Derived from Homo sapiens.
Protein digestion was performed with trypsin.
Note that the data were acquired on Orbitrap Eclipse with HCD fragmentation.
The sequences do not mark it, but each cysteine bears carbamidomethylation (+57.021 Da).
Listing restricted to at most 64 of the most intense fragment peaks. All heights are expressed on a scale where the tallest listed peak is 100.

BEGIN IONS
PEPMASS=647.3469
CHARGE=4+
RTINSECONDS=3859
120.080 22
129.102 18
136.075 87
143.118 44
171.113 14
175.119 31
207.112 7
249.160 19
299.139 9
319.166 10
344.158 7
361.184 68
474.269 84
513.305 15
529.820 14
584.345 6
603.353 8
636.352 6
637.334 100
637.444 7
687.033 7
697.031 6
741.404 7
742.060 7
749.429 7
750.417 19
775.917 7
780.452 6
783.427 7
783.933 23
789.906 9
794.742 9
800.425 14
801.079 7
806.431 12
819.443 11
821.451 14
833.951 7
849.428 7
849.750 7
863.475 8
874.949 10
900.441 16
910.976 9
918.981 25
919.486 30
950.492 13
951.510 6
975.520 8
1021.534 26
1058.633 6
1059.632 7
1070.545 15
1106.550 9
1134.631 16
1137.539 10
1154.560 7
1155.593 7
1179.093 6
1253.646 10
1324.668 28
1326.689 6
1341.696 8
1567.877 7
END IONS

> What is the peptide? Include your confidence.
GLQTVHINENFAKLAEALYIADR
Estimated probability: 99%

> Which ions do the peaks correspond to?
637.334 y5; 136.075 Y immonium; 474.269 y4; 361.184 y3; 143.118 a2; 175.119 y1; 919.486 y16++; 1324.668 b12; 1021.534 y9; 918.981 b17++; 120.080 F immonium; 750.417 y6; 1134.631 y10; 821.451 y7; 171.113 b2; 950.492 y8; 1253.646 b11; 319.166 y5++; 874.949 b16-NH3++; 910.976 y16-NH3++; 1106.550 b10; 975.520 b18++; 863.475 b8; 344.158 y3-NH3; 749.429 b7; 783.427 b14++; 636.352 b6